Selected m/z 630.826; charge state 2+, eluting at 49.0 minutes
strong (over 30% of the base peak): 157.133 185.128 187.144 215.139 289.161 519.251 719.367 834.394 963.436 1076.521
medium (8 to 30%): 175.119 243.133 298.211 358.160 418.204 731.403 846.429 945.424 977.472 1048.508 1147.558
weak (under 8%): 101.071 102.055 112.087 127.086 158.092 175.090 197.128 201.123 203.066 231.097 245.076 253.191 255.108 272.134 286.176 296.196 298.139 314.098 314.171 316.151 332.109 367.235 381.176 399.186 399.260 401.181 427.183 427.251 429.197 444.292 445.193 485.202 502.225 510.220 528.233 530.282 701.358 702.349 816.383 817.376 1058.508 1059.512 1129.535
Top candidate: LALEDSLTENR
Reliability: very strong
Lower-ranked matches: none
Chemical formula: C52H89N15O21 | Calculated monoisotopic mass: 1259.6357 Da | Share of listed intensity explained: 87% | Cleavages seen: 9 of 10 | Protein: Geminin (geminin, Q7JX41) | Residues: 127-137 | Species: Drosophila melanogaster
Ion assignments:
102.055: immonium E
112.087: immonium R-NH3
157.133: a2
158.092: y1-NH3
175.119: y1
185.128: b2
187.144: int LT-CO
197.128: int LT-H2O
201.123: int SL
203.066: int DS
215.139: int LT
231.097: int TE
243.133: int LE
245.076: int ED
272.134: y2-NH3
289.161: y2
298.139: int DSL-H2O
298.211: b3
314.098: int EDS-H2O
314.171: int ALE
316.151: int DSL
332.109: int EDS
358.160: int LED
399.260: a4
401.181: y3-NH3
418.204: y3
427.251: b4
429.197: int ALED
445.193: int LEDS
502.225: y4-NH3
519.251: y4
701.358: y6-H2O
719.367: y6
816.383: y7-H2O
834.394: y7
945.424: y8-H2O
963.436: y8
1058.508: y9-H2O
1076.521: y9
1147.558: y10

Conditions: Source organism: Drosophila melanogaster. Protease used: trypsin. The peptide ions were fragmented by HCD; the mass spectrometer was Q Exactive.